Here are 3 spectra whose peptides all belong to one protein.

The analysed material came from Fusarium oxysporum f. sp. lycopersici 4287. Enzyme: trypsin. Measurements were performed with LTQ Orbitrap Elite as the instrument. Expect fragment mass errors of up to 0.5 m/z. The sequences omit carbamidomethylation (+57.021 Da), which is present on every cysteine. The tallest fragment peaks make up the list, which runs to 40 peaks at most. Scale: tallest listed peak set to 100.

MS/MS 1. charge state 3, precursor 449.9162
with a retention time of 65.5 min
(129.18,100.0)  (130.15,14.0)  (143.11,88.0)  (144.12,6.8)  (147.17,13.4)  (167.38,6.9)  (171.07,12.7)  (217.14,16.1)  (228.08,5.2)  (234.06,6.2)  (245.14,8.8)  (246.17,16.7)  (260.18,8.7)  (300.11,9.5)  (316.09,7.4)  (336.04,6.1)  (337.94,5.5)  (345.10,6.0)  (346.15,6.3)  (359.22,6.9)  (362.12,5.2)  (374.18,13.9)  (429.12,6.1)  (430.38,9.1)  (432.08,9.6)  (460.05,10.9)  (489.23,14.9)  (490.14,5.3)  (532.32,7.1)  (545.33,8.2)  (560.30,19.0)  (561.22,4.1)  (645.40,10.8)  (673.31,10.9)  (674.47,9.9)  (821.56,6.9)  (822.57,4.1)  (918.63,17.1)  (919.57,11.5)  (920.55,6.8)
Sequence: GLMKPFEDALVK 99%
Peak identities: 129.18 [y_1-18], 143.11 [a_2], 147.17 [y_1], 171.07 [b_2], 246.17 [y_2], 359.22 [y_3], 430.38 [y_4 or b_4], 460.05 [y_8^2+ or b_8^2+], 545.33 [y_5], 674.47 [y_6 or b_6], 821.56 [y_7], 822.57 [y_7 M+1], 918.63 [y_8 or b_8]

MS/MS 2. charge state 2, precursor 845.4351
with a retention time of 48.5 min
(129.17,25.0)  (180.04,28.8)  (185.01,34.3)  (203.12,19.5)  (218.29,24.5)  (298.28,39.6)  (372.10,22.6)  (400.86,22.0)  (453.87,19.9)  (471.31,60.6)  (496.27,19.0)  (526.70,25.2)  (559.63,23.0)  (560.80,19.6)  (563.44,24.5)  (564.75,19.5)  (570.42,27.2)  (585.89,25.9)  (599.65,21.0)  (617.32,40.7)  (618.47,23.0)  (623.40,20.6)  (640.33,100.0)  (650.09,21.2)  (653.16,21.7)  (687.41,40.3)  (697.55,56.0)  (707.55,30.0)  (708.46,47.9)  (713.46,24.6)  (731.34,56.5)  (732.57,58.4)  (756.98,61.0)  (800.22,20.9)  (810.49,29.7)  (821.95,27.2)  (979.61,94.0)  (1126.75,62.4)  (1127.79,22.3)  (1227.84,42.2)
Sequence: TTLM(+15.99)TFGGGTHVGPVAK 99%
Peak identities: 129.17 [y_1-18], 203.12 [b_2], 218.29 [y_2], 298.28 [b_3-18], 471.31 [y_5], 570.42 [y_6], 687.41 [b_14^2+], 707.55 [y_7], 979.61 [y_11], 1126.75 [y_12], 1127.79 [y_12 M+1], 1227.84 [y_13]

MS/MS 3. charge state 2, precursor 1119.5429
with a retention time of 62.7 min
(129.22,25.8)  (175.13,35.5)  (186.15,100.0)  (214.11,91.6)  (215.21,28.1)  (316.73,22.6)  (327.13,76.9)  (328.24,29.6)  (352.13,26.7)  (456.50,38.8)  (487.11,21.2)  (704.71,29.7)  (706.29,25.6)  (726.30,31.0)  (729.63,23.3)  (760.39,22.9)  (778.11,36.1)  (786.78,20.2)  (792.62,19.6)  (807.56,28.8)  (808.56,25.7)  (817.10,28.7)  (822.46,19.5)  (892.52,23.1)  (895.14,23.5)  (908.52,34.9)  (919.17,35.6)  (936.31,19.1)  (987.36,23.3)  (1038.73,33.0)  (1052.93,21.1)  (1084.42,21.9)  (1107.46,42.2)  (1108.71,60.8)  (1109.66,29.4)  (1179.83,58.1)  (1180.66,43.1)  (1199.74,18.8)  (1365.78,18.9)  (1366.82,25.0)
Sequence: NVIESDSQWAAETTQFQKR 99%
Peak identities: 175.13 [y_1], 186.15 [a_2], 214.11 [b_2], 327.13 [b_3], 456.50 [b_4], 706.29 [y_5], 807.56 [y_6], 908.52 [y_7], 1108.71 [y_9], 1109.66 [y_9 M+1], 1179.83 [y_10], 1180.66 [y_10 M+1], 1365.78 [y_11]

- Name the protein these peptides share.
  FAD-binding PCMH-type domain-containing protein (FOXG_03535, A0A0J9ULH8).

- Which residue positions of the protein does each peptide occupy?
  NVIESDSQWAAETTQFQKR (39-57), TTLMTFGGGTHVGPVAK (124-140), GLMKPFEDALVK (432-443).

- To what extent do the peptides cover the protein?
  Out of 499 residues, 48; that is 10%.